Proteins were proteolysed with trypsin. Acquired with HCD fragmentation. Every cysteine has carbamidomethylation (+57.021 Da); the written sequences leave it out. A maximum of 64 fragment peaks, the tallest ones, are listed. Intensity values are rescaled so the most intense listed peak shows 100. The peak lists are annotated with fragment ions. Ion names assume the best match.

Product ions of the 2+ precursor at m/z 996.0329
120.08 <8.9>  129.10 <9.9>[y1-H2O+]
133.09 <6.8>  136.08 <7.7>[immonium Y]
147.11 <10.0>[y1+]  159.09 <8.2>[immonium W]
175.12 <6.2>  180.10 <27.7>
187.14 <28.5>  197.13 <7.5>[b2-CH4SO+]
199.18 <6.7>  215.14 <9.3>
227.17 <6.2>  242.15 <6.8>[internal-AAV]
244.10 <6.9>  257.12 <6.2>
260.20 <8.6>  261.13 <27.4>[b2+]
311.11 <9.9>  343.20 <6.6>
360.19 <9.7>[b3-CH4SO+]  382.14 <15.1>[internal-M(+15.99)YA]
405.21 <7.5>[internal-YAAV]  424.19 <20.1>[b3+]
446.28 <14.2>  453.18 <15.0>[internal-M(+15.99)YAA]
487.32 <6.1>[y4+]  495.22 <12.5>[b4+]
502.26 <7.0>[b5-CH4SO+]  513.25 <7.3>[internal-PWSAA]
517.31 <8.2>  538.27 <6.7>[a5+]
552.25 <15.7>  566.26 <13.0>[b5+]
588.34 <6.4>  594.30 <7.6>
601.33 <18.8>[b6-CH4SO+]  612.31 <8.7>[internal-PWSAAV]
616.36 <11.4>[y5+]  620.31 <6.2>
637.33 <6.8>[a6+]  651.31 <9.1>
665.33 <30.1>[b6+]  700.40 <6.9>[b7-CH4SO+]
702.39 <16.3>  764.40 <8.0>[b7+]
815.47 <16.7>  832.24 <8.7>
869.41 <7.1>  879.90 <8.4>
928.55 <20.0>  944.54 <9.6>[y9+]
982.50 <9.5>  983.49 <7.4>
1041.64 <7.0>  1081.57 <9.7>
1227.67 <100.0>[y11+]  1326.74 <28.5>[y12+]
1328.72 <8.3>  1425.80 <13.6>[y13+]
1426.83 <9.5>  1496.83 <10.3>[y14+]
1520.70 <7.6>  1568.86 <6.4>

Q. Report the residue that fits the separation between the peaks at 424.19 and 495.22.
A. Subtraction gives 71.03, which matches the residue mass of alanine (A) (71.04).

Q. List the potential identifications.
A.
- IM(+15.99)YAAVVPWSAAVEQLVK | 98%

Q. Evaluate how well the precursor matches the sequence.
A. We calculate m/z 996.0372, so the error is -4.3 ppm.

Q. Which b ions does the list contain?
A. b2, b3, b4, b5, b6 and b7.

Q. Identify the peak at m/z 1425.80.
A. That's y13+ at m/z 1425.80, in other words the last 13 residues (VVPWSAAVEQLVK), charge 1+.

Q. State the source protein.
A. Kinetochore-associated protein 1 (KNTC1, P50748), residues 803 to 820.